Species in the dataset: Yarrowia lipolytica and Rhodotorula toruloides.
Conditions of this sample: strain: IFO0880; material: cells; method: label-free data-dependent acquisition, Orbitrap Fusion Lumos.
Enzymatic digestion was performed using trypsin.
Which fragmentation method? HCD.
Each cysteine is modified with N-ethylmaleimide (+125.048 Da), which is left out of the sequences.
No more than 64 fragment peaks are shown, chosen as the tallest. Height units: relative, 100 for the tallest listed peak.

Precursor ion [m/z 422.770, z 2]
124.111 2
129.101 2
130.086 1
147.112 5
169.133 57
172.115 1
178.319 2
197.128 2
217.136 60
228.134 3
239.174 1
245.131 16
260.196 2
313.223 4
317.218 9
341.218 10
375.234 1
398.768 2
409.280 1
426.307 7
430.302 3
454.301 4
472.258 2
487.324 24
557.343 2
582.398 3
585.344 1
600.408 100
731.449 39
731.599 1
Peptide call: LMLGLGIK
Match confidence: very high, 99%
Modified residues: none; Molecular formula: C39H73N9O9S; Matched intensity: 76%; Bonds covered: 7 of 7; Neutral mass: 843.525 Da
What each peak is:
| m/z | ion |
|---|---|
| 129.101 | y1-H2O |
| 130.086 | y1-NH3 |
| 147.112 | y1 |
| 217.136 | a2 |
| 228.134 | internal GLG |
| 245.131 | b2 |
| 260.196 | y2 |
| 317.218 | y3 |
| 341.218 | internal LGLG |
| 430.302 | y4 |
| 487.324 | y5 |
| 557.343 | a6 |
| 585.344 | b6 |
| 600.408 | y6 |
| 731.449 | y7 |